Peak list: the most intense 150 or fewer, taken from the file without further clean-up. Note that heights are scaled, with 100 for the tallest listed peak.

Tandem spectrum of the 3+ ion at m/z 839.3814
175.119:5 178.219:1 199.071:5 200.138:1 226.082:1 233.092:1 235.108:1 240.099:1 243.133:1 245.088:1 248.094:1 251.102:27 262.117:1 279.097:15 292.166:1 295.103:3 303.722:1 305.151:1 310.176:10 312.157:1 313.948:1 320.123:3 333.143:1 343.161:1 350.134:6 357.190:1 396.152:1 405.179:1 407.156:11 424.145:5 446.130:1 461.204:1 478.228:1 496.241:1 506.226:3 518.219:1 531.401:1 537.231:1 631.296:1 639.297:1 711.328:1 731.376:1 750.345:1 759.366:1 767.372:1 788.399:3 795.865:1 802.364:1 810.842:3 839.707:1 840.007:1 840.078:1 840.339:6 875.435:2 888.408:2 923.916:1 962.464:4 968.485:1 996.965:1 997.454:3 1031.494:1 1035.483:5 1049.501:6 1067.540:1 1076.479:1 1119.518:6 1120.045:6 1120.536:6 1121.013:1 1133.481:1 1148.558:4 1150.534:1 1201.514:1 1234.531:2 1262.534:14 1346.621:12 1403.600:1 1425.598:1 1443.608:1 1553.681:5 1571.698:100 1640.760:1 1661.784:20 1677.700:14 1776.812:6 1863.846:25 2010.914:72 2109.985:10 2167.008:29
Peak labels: none
Top hit: unassigned
Precursor neutral mass: 2515.122 Da

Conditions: Species of origin: Homo sapiens. CSF 50 ul, RapigestSF denaturation, DTT reduction, IAM alkylation, overnight trypsin digestion, desalting; nanoLC (EASY-nLC 1000) Q Exactive Plus, 120 min gradient, DDA HCD. Conditions of this sample: material: cerebrospinal fluid. Proteolysis was carried out with trypsin. Fragment m/z values are singly charged equivalents where a charge could be assigned, and as recorded otherwise.